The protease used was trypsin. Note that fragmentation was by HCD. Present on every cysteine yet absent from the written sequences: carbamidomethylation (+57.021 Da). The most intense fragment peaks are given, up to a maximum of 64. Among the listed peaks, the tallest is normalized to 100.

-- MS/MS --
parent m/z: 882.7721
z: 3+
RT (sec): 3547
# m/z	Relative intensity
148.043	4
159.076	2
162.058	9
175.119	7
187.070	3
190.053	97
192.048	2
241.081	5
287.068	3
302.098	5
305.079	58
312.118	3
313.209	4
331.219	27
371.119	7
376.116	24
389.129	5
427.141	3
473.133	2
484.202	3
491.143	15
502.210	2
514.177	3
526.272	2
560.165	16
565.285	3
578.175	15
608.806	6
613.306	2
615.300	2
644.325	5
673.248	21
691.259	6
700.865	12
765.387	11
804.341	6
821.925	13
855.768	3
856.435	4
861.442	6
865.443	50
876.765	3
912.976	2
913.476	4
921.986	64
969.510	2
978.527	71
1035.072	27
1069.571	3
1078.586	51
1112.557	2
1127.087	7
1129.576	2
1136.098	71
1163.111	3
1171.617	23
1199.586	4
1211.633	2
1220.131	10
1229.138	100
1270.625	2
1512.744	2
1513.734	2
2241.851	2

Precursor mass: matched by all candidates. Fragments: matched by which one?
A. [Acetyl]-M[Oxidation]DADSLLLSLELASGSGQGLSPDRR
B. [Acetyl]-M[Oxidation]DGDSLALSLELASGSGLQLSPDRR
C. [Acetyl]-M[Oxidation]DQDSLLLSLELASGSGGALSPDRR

A, sequence [Acetyl]-M[Oxidation]DADSLLLSLELASGSGQGLSPDRR.

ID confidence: 0.99
Fragment assignments: 159.076 internal AS, 162.058 a(1), 175.119 y(1), 187.070 internal DA, 190.053 b(1), 241.081 b(2)-CH4SO, 287.068 b(2)-H2O, 302.098 internal DAD, 305.079 b(2), 312.118 b(3)-CH4SO, 313.209 y(2)-H2O, 331.219 y(2), 376.116 b(3), 389.129 internal DADS, 473.133 b(4)-H2O, 491.143 b(4), 514.177 b(5)-CH4SO, 526.272 y(4)-NH3, 560.165 b(5)-H2O, 565.285 y(11)++, 578.175 b(5), 608.806 y(12)++, 613.306 y(5)-NH3, 644.325 y(13)++, 673.248 b(6)-H2O, 691.259 b(6), 700.865 y(14)++, 765.387 y(15)++, 804.341 b(7), 821.925 y(16)++, 856.435 y(17)-H2O++, 861.442 parent-CH4SO+++, 865.443 y(17)++, 876.765 parent-H2O+++, 912.976 y(18)-H2O++, 913.476 y(18)-NH3++, 921.986 y(18)++, 978.527 y(19)++, 1035.072 y(20)++, 1069.571 y(21)-H2O++, 1078.586 y(21)++, 1127.087 y(22)-H2O++, 1129.576 y(11), 1136.098 y(22)++, 1163.111 y(23)-NH3++, 1171.617 y(23)++, 1220.131 y(24)-H2O++, 1229.138 y(24)++, 1512.744 y(15)-NH3